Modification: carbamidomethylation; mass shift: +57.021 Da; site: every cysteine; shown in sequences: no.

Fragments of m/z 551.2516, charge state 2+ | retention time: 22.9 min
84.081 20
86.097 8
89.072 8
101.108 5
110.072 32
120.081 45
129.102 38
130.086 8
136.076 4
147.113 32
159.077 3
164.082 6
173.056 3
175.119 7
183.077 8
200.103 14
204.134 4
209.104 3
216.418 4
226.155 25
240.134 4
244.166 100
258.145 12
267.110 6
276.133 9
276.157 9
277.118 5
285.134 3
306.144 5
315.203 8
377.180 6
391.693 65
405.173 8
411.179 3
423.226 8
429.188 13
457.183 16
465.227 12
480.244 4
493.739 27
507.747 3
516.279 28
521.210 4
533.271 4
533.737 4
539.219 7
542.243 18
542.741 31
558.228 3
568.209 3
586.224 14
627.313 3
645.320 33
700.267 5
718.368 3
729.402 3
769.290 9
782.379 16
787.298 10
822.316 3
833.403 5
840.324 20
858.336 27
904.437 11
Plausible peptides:
#1 N(+0.98)GFHEGGSAPK (prob. 0.99)
Modifications: deamidation on N1; Molecular formula: C47H68N14O17; Calculated monoisotopic mass: 1100.4887 Da; Mass error: -0.0 ppm; Matched intensity: 78%; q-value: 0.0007; Organism: Ectocarpus siliculosus; Order not fixed by the main ion series: none
Ion assignments: 147.11: y(1) | 244.17: y(2) | 315.20: y(3) | 516.28: y(6) | 645.32: y(7) | 782.38: y(8) | 391.69: y(8)++ | 465.23: y(9)++ | 493.74: y(10)++ | 173.06: b(2) | 457.18: b(4) | 586.22: b(5) | 700.27: b(7) | 787.30: b(8) | 858.34: b(9) | 129.10: y(1)-H2O | 130.09: y(1)-NH3 | 226.16: y(2)-H2O | 627.31: y(7)-H2O | 769.29: b(8)-H2O | 840.32: b(9)-H2O | 429.19: a(4) | 558.23: a(5) | 542.24: parent-H2O++ | 542.74: parent-NH3++ | 159.08: int(SA) | 267.11: int(HE) | 285.13: int(FH) | 84.08: imm K-NH3 | 101.11: imm K | 110.07: imm H | 120.08: imm F

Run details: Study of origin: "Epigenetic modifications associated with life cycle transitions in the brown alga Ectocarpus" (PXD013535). Derived from Ectocarpus siliculosus. Experimental condition: strain: Ec32; material: histones from isolated nuclei; extract: acid-extracted histones, SDS-PAGE gel band, protease digest. Protease: trypsin. Spectra were recorded on Q Exactive HF-X using HCD fragmentation.